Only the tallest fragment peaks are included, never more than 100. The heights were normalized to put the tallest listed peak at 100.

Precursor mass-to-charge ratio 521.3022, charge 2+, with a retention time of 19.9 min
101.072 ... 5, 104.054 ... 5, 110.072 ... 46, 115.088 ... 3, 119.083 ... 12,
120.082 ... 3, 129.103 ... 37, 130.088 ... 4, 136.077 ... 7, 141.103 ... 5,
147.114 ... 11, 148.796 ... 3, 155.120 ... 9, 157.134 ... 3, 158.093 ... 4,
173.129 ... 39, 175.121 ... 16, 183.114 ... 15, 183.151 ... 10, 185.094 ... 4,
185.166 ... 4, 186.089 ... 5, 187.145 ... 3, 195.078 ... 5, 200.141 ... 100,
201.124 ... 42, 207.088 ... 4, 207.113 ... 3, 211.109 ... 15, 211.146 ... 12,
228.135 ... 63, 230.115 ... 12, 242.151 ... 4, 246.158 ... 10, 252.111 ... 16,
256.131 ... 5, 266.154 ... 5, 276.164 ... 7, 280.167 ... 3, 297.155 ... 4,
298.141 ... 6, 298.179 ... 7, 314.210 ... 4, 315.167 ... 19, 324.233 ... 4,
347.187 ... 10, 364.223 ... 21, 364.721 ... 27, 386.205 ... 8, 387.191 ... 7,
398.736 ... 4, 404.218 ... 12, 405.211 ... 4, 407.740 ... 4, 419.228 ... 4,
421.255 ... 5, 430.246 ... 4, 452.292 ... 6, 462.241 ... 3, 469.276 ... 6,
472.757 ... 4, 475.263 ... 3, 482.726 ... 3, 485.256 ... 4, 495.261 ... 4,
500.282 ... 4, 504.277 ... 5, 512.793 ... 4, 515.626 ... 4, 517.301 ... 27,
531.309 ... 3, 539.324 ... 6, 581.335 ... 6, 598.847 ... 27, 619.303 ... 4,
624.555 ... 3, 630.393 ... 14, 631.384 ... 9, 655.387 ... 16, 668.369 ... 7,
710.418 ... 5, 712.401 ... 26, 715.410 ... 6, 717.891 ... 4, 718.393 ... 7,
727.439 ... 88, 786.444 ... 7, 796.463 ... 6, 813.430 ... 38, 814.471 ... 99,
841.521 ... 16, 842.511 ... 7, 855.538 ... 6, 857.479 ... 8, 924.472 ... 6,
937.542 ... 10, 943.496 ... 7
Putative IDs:
- NLSPLLQEK	99%
PTMs: none
Calculated mass: 1040.5866 Da
Intensity explained: 49%
Protein match: histidine kinase (DEACI_1294, A0A8S0WX05)
Residues: 323-331
Neutral mass: 1040.590 Da
Peak identities: 101.072 = imm(Q), 129.103 = y1-H2O, 130.088 = y1-NH3, 147.114 = y1, 183.151 = int(PL-CO), 185.094 = int(SP), 200.141 = a2, 211.109 = b2-NH3, 211.146 = int(PL), 228.135 = b2, 242.151 = int(LQ), 280.167 = int(LSP-H2O), 297.155 = b3-H2O, 298.141 = b3-NH3, 298.179 = int(LSP), 315.167 = b3, 324.233 = int(PLL), 364.223 = y6++, 386.205 = y3-H2O, 387.191 = y3-NH3, 398.736 = y7-H2O++, 404.218 = y3, 407.740 = y7++, 452.292 = int(PLLQ), 512.793 = precursor-NH3++, 517.301 = y4, 581.335 = int(PLLQE), 710.418 = y6-NH3, 727.439 = y6, 796.463 = y7-H2O, 814.471 = y7
Apparently also in the isolation window: TVLPLVQSGK, charge 2, m/z 521.33; its peaks: 201.124 = b2, 314.210 = b3, 419.228 = y4, 631.384 = y6, 841.521 = y8

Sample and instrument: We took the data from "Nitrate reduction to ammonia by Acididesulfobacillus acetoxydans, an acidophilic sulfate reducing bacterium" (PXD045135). Sample organism: Acididesulfobacillus acetoxydans. Sample details: strain: DSM 29876; material: cells; medium: anoxic basal medium with glycerol and yeast extract; time: mid-exponential phase; treatment: nitrate as electron acceptor (20 mM nitrate). Protein cleavage by trypsin. Fragmentation by HCD; spectra measured on Orbitrap Exploris 480.